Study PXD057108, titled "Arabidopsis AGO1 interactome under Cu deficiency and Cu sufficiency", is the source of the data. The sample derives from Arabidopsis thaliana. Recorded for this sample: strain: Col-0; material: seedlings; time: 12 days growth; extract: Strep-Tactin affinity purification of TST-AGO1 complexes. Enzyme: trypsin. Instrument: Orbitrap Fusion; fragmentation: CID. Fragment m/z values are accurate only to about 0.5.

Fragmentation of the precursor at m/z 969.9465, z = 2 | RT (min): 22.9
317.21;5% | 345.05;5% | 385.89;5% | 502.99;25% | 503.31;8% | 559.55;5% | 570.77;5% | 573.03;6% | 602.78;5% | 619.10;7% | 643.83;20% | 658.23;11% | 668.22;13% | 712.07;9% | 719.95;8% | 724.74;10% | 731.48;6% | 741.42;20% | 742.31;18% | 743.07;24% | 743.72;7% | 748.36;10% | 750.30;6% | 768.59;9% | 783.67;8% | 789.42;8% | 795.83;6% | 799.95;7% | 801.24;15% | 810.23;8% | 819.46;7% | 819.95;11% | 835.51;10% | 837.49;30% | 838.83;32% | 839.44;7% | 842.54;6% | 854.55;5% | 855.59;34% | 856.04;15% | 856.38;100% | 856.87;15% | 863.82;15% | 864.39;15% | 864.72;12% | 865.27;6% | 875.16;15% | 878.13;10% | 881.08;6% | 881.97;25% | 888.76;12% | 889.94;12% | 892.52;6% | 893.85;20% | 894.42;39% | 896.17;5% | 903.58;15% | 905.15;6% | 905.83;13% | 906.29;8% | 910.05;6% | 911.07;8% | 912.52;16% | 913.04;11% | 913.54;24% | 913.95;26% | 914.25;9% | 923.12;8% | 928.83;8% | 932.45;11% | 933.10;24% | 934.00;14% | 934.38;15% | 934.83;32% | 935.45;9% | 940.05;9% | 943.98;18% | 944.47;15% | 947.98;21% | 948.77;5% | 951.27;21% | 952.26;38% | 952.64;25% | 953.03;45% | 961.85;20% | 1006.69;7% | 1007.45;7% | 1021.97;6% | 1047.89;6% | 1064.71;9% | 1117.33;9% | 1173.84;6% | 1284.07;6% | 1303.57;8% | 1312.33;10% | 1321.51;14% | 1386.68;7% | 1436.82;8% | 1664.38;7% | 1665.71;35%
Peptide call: RGSSDEVSDNC[+57.0215]INTEKK
Confidence: probable, 90%
Calculated monoisotopic mass: 1937.8749 Da; Error: +1.8 ppm; Backbone bonds with an ion: 5 of 16; Residues the ladder does not order: R1-S3, S4-D5, E6-V7, S8-D9, C11-K17
What each peak is:
502.99: b_5+
731.48: b_7+
801.24: b_8-NH3+
819.95: y_14++
892.52: y_7+
1006.69: y_8+
1303.57: b_12-NH3+
1436.82: y_12+